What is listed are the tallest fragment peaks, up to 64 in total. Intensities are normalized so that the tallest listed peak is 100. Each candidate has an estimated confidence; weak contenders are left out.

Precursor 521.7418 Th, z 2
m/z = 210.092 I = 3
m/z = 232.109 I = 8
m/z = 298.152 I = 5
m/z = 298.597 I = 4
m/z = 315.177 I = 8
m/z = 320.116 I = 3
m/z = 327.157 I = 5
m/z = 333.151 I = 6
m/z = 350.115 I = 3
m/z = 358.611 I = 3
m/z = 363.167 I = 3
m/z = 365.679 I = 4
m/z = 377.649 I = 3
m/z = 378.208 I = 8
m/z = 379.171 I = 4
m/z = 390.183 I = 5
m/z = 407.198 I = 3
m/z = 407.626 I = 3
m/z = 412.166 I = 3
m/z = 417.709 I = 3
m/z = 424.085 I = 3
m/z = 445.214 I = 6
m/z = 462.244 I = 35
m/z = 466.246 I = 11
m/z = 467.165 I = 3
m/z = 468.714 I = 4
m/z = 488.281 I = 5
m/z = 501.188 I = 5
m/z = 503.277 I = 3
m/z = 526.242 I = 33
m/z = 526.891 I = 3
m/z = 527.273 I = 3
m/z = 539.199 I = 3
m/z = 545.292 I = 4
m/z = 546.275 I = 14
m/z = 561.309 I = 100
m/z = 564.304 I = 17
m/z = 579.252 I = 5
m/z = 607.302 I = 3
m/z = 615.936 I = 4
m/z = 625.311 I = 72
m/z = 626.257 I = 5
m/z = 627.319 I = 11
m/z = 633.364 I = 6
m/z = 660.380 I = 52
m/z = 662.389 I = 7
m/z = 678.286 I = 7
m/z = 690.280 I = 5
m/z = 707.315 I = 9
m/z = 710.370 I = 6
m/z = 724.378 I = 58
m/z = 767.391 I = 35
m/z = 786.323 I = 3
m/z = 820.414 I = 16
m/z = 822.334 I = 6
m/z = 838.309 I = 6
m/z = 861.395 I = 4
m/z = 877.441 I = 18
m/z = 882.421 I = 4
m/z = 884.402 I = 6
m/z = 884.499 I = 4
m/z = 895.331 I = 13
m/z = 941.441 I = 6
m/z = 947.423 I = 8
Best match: TGC[Carbamidomethyl]VVFM[Oxidation]GR
Chance of being right: 0.99
Modified residues: carbamidomethylation on C3 and oxidation on M7
Molecular formula: C43H71N13O13S2
Precursor error: -4.3 ppm
Share of listed intensity explained: 54%
Bonds covered: 6 of 8
Residues the ladder does not order: M7-R9
Matched peaks:
ion	m/z
y_3	379.171
y_4	526.242
y_5	625.311
y_6	724.378
y_7	884.402
y_8	941.441
y_3-CH4SO	315.177
y_4-CH4SO	462.244
y_5-CH4SO	561.309
y_6-CH4SO	660.380
y_7-CH4SO	820.414

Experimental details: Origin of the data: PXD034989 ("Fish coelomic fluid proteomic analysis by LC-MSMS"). Cleavage enzyme: trypsin. Analysis was carried out on timsTOF Pro.